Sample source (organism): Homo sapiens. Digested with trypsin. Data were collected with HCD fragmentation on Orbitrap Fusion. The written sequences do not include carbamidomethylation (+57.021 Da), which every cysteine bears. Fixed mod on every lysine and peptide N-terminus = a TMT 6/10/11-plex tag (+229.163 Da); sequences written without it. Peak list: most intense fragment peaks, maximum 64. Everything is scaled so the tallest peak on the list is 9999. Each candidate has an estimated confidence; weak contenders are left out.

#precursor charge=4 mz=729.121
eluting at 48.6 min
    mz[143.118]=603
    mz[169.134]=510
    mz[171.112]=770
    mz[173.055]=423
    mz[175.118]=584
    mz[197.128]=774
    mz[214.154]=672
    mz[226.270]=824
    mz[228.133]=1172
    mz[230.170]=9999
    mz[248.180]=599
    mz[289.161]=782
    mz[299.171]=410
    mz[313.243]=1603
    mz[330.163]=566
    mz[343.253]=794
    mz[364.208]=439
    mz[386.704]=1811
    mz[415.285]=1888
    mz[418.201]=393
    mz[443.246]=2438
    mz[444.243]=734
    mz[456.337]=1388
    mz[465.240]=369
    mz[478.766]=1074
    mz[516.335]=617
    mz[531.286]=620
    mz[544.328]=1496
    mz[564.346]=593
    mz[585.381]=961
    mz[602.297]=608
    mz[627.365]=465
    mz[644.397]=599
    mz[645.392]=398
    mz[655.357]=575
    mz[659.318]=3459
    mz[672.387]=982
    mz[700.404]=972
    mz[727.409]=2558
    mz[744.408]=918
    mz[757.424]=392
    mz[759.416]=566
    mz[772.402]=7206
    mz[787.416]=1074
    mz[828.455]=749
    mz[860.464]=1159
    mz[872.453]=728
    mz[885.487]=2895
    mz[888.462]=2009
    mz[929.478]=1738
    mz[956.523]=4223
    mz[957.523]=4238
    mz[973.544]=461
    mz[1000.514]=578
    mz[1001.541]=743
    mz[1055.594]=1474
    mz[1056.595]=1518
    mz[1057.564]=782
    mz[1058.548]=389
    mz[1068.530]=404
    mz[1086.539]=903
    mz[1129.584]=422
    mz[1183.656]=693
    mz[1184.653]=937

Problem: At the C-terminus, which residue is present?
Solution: R (arginine).

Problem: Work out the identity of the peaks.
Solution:
* 175.118 = y1 +R
* 289.161 = y2 +N
* 418.201 = y3 +E
* 531.286 = y4 +I
* 727.409 = y6 +PV
* 364.208 = y6^2+
* 828.455 = y7 +T
* 1086.539 = y9 +EE
* 343.253 = b1 +I
* 456.337 = b2 +I
* 585.381 = b3 +E
* 700.404 = b4 +D
* 757.424 = b5 +G
* 872.453 = b6 +D
* 929.478 = b7 +G
* 1000.514 = b8 +A
* 1068.530 = y9-H2O
* 230.170 = tag ion

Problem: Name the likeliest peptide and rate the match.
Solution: IIEDGDGAGAGTTVNNLEETPVIENR - near certain, 99%

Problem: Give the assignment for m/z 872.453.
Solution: That peak, m/z 872.453, is b6: the first 6 residues (IIEDGD), charge 1+.